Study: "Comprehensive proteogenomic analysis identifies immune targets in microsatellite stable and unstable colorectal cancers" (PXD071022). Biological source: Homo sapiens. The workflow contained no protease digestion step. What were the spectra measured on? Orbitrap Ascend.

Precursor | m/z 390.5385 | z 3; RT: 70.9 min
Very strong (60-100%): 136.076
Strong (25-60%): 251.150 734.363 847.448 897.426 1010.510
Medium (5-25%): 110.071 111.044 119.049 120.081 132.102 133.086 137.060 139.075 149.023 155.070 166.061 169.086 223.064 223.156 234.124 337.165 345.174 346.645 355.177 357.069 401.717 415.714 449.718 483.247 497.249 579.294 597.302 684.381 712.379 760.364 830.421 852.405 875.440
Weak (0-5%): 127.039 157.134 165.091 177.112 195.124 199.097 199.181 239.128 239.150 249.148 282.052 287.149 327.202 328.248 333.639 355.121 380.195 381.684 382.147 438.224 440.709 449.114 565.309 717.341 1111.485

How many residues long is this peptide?
The peptide has 9 residues.

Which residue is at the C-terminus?
The residue is leucine or isoleucine (L/I).

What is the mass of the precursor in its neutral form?
The neutral mass is 1168.594 Da, from (m/z − 1.00728) × 3.

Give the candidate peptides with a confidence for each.
* IHEKGFYYI 99%

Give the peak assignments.
110.071 [immonium H], 120.081 [immonium F], 132.102 [y1], 136.076 [immonium Y], 223.156 [a2], 251.150 [b2], 380.195 [b3], 438.224 [b7(2+)], 565.309 [b5], 684.381 [a6], 712.379 [b6], 847.448 [a7], 875.440 [b7]

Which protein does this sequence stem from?
Tumor necrosis factor ligand superfamily member 10 (TNFSF10, P50591), residues 176 to 184.

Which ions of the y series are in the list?
y1.

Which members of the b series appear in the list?
b2, b3, b5, b6 and b7.